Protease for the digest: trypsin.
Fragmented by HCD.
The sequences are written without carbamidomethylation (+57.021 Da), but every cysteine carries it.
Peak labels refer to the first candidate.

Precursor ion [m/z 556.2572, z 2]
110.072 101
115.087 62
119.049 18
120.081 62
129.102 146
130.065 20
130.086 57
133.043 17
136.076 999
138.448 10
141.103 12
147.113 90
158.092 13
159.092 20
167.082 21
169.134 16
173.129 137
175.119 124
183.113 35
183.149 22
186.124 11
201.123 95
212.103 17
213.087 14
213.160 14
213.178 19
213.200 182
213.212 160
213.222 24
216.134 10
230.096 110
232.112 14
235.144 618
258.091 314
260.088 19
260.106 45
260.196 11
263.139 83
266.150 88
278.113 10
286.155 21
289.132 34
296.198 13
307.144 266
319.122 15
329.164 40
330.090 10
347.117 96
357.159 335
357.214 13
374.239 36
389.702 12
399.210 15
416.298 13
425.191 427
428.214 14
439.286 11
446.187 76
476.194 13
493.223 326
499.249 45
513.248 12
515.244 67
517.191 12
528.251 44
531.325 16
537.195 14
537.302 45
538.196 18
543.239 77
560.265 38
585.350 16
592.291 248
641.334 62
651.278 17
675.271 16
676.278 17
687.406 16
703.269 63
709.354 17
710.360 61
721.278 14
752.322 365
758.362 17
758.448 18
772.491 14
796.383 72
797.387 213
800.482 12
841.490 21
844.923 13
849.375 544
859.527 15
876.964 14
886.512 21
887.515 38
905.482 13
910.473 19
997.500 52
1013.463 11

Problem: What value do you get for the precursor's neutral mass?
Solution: It comes to 1110.500 Da, via (m/z − 1.00728) × 2.

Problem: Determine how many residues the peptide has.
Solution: It has 8 residues.

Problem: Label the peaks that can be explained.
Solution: 129.102 (y1-H2O), 130.086 (y1-NH3), 133.043 (C(cam) immonium), 136.076 (Y immonium), 147.113 (y1), 159.092 (W immonium), 230.096 (int PC-CO), 232.112 (int CV-CO), 235.144 (a2), 258.091 (int PC), 260.106 (int CV), 263.139 (b2), 286.155 (int VW), 289.132 (y2-H2O), 307.144 (y2), 319.122 (int WC-CO), 347.117 (int WC), 357.159 (int PCV), 425.191 (y6^2), 446.187 (int CVW), 476.194 (y3-NH3), 493.223 (y3), 543.239 (int PCVW), 592.291 (y4), 703.269 (int PCVWC), 752.322 (y5), 849.375 (y6)

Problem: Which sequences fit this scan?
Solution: VYPCVWCK, secure